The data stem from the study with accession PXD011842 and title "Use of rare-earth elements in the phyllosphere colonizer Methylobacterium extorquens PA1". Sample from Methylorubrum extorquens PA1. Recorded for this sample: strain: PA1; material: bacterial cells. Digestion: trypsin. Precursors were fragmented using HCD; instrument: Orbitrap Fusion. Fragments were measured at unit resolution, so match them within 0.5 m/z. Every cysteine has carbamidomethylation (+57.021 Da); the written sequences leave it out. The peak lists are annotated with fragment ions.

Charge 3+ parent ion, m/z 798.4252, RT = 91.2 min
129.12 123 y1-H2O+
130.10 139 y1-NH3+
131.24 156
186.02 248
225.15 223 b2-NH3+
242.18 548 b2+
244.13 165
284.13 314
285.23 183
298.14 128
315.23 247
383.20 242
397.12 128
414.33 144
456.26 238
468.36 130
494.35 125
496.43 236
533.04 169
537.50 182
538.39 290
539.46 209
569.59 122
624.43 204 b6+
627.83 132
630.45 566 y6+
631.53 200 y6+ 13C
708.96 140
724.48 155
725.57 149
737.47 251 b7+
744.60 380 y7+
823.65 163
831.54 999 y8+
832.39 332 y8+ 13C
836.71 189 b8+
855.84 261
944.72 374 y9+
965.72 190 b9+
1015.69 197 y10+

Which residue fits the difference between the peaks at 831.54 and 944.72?
Peak-to-peak difference 113.18; matches leucine or isoleucine (L/I), residue mass 113.08.

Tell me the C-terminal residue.
That is lysine (K).

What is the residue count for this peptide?
The peptide is 23 residues long.

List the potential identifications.
IQPGEVIVEVGQEAISNPADVTK - confident, 99%